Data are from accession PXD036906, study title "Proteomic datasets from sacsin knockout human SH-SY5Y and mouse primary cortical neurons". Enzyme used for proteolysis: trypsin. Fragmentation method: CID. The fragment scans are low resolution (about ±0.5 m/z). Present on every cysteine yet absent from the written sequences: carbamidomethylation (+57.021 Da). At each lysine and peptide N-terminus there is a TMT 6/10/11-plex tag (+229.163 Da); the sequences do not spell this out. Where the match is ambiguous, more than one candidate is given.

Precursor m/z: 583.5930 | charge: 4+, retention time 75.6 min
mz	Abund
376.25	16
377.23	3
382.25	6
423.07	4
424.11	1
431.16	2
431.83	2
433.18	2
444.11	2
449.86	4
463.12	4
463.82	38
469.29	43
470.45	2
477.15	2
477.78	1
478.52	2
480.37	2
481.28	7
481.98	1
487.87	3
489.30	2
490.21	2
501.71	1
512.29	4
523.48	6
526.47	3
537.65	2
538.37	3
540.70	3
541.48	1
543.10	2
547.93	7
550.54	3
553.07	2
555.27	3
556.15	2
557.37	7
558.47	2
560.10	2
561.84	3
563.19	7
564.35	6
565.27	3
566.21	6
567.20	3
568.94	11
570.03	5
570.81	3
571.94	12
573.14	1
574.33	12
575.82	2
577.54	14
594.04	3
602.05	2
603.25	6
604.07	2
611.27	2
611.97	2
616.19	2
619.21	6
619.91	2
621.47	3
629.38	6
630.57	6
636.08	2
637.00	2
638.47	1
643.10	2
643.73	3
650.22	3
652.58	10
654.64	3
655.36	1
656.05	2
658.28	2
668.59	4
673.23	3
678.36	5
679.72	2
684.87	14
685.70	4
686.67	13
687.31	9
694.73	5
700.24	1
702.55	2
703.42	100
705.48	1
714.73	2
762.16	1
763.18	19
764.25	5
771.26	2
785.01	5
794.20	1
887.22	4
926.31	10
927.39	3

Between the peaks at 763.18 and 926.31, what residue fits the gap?
A residue mass of 163.06, that of tyrosine (Y), matches the observed gap of 163.13.

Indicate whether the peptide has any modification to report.
No, there is none to report.

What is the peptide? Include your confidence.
{"FICIYPAYLNNKK": "99%"}

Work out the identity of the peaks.
703.42 = y8^2; 469.29 = y8^3; 463.82 = b5^2; 763.18 = b4; 376.25 = y1; 652.58 = y12^3; 926.31 = b5; 764.25 = b4+i; 650.22 = b3; 927.39 = b5+i